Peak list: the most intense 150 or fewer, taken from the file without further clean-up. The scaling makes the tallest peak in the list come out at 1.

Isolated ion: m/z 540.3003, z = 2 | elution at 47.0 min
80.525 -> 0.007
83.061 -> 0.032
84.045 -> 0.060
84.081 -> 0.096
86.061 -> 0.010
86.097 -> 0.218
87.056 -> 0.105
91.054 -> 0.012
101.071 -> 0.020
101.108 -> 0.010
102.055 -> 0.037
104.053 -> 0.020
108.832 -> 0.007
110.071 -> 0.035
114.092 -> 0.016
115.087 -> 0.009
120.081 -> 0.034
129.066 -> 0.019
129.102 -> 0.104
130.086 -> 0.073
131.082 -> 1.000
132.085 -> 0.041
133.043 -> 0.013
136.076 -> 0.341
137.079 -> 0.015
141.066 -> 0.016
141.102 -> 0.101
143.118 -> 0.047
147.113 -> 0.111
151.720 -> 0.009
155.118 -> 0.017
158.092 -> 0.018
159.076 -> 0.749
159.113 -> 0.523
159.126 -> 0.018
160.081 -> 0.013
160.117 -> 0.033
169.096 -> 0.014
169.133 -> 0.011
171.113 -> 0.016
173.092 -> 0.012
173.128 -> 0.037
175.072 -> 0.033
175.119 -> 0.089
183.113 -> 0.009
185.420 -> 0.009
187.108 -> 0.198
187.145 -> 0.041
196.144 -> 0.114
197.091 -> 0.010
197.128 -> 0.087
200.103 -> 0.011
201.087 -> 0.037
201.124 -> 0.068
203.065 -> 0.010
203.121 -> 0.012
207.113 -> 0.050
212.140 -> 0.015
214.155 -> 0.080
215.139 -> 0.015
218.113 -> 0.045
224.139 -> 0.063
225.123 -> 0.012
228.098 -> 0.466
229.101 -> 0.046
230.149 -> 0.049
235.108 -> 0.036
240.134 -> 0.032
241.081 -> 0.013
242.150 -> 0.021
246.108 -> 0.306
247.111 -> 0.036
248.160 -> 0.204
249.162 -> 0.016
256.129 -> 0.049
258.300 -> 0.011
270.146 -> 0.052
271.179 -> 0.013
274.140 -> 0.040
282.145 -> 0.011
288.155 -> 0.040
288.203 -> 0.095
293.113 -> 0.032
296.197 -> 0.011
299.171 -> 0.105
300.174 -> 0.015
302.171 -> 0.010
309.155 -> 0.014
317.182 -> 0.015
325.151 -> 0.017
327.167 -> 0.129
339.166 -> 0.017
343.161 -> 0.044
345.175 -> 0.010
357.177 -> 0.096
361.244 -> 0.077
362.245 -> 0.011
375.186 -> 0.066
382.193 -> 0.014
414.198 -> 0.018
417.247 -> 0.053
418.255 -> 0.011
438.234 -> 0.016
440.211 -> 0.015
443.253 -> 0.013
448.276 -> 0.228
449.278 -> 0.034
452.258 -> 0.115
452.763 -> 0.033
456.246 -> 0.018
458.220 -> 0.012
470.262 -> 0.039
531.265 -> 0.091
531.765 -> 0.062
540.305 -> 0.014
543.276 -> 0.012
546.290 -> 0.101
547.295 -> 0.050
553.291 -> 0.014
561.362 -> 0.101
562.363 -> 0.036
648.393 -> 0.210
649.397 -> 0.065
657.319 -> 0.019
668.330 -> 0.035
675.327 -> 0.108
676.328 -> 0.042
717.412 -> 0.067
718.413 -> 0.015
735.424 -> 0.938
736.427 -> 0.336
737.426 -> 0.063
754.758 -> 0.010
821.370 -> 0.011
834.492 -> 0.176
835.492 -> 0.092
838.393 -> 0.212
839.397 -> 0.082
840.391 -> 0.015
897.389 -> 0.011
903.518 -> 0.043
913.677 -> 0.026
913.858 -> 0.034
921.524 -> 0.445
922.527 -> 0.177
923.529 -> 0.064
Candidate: SASVSSISLTK [99%]
Formula: C45H82N12O18 | Monoisotopic mass: 1078.5870 Da | Precursor mass error: -0.9 ppm | Intensity explained: 72% | Organism: Homo sapiens | Order not shown by the fragments: S1-A2
Fragment annotation:
m/z 84.081: imm(K-NH3)
m/z 86.097: imm(L/I)
m/z 101.108: imm(K)
m/z 129.102: y1-H2O
m/z 130.086: y1-NH3
m/z 131.082: a2
m/z 132.085: a2 13C
m/z 141.066: b2-H2O
m/z 147.113: y1
m/z 159.076: b2
m/z 159.113: internal SV-CO
m/z 160.081: b2 13C
m/z 160.117: internal SV-CO 13C
m/z 169.096: internal SV-H2O
m/z 173.128: internal SI-CO
m/z 175.072: internal SS
m/z 183.113: internal SI-H2O
m/z 187.108: internal SV
m/z 187.145: internal LT-CO
m/z 197.128: internal LT-H2O
m/z 201.124: internal SI
m/z 215.139: internal LT
m/z 218.113: a3
m/z 228.098: b3-H2O
m/z 229.101: b3-H2O 13C
m/z 230.149: y2-H2O
m/z 246.108: b3
m/z 247.111: b3 13C
m/z 248.160: y2
m/z 249.162: y2 13C
m/z 256.129: internal SVS-H2O
m/z 270.146: internal SSI-H2O
m/z 274.140: internal SVS
m/z 288.155: internal SSI
m/z 302.171: internal SLT
m/z 317.182: a4
m/z 327.167: b4-H2O
m/z 345.175: b4
m/z 361.244: y3
m/z 362.245: y3 13C
m/z 375.186: internal SSIS
m/z 414.198: b5-H2O
m/z 448.276: y4
m/z 449.278: y4 13C
m/z 452.258: y9-H2O++
m/z 452.763: y9-H2O++ 13C
m/z 561.362: y5
m/z 562.363: y5 13C
m/z 648.393: y6
m/z 649.397: y6 13C
m/z 717.412: y7-H2O
m/z 718.413: y7-H2O 13C
m/z 735.424: y7
m/z 736.427: y7 13C
m/z 737.426: y7 13C2
m/z 834.492: y8
m/z 835.492: y8 13C
m/z 903.518: y9-H2O
m/z 921.524: y9
m/z 922.527: y9 13C
m/z 923.529: y9 13C2

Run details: The sample analysed here came from Homo sapiens. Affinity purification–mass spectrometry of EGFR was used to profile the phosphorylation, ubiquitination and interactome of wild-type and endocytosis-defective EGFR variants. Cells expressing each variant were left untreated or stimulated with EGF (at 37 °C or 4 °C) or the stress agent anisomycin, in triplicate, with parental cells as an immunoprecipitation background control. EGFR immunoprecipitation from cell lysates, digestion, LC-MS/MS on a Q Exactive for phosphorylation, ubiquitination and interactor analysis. Sample details: material: cells; genotype: EGFR T1041A; treatment: EGF; extract: EGFR immunoprecipitate; method: AP-MS, Q Exactive. Protease for the digest: trypsin. The spectra were recorded with HCD fragmentation.